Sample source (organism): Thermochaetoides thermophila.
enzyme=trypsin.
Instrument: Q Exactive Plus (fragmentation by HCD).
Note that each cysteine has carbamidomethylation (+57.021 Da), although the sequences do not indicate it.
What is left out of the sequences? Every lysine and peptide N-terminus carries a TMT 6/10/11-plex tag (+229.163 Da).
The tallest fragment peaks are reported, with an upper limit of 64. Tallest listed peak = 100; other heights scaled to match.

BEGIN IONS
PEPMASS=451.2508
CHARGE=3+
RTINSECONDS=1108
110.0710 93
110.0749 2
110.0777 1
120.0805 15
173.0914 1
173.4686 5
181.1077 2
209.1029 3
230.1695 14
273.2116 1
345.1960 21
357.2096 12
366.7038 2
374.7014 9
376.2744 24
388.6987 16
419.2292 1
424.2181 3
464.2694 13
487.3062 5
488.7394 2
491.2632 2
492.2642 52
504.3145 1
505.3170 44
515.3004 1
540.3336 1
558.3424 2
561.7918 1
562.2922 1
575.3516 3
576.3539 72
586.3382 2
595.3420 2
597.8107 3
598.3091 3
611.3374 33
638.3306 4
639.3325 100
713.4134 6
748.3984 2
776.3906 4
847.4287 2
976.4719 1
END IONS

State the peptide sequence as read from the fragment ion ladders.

Precursor m/z = 451.2508, charge = 3+, neutral mass = 1350.731 Da.

Stepping through the y ions from the C-terminus, beginning from water plus a proton (19.018):
y1 376.2744: +357.2566 = K(+229.16)
y2 505.3170: +129.0426 = E
y3 576.3539: +71.0369 = A
y4 713.4134: +137.0595 = H
Subtract the last y ion from the whole peptide (MH+): 638.32 = a gap of unknown composition

Series: b; read from: N-terminus; start: a proton (1.007):
b1 345.1960: +344.1887 = D with the terminal +229.16
b2 492.2642: +147.0682 = F
b3 639.3325: +147.0683 = F
b4 776.3906: +137.0581 = H
b5 847.4287: +71.0381 = A
b6 976.4719: +129.0432 = E
Gap between the last b ion and the whole peptide (MH+, less water): 357.26 = K(+229.16)

The sequence assigned to this spectrum is DFFHAEK, and its computed mass is 1350.734 Da.

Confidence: 0.99
Fragment matches: 110.0710 H immonium, 120.0805 F immonium, 181.1077 internal-HA-CO, 209.1029 internal-HA, 230.1695 whole tag, 345.1960 b1, 357.2096 y4++, 376.2744 y1, 388.6987 b4++, 424.2181 b5++, 464.2694 a2, 487.3062 y2-H2O, 488.7394 b6++, 492.2642 b2, 505.3170 y2, 558.3424 y3-H2O, 576.3539 y3, 611.3374 a3, 639.3325 b3, 713.4134 y4, 748.3984 a4, 776.3906 b4, 847.4287 b5, 976.4719 b6